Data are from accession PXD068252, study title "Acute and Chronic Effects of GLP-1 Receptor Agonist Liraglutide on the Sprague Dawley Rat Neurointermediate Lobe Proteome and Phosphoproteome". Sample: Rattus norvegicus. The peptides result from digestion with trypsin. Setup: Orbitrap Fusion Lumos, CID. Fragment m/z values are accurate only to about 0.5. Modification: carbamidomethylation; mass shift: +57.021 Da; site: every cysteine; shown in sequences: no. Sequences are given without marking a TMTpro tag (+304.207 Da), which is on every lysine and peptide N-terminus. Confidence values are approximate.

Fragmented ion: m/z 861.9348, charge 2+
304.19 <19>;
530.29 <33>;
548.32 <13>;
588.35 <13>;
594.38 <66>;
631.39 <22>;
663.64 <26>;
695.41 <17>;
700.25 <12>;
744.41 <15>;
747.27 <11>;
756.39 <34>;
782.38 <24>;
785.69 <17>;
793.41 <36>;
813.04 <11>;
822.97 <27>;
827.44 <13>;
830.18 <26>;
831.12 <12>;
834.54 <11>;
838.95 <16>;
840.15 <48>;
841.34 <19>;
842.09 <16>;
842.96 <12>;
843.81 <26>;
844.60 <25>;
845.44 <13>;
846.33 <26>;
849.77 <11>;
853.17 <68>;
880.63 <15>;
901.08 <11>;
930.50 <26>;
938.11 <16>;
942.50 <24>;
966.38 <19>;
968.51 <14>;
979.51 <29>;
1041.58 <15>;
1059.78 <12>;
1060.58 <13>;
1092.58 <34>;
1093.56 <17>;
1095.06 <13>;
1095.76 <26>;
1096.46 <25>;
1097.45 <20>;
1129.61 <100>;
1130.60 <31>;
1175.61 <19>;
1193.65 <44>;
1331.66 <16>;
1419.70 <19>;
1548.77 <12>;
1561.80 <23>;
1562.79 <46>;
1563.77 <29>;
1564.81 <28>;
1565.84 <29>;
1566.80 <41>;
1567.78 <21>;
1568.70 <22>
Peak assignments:
| m/z | ion |
|---|---|
| 304.19 | y2+ |
| 530.29 | y4+ |
| 631.39 | y5+ |
| 744.41 | y6+ |
| 930.50 | y7+ |
| 1129.61 | y9+ |
| 1331.66 | y11+ |
| 594.38 | b3+ |
| 793.41 | b5+ |
| 979.51 | b6+ |
| 1092.58 | b7+ |
| 1193.65 | b8+ |
| 1419.70 | b10+ |
| 1548.77 | b11+ |
| 1041.58 | y8-NH3+ |
| 1175.61 | b8-H2O+ |
| 853.17 | p-H2O++ |
| 1093.56 | b7+ isotope |
| 1130.60 | y9+ isotope |
Matches: {"SSDAQWLTPEER": 0.99}
Calculated monoisotopic mass: 1721.8545 Da
Intensity explained: 40%
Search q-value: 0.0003
Measured neutral mass: 1721.855 Da
Stretches of unproven order: S2-D3, A4-Q5, P9-E10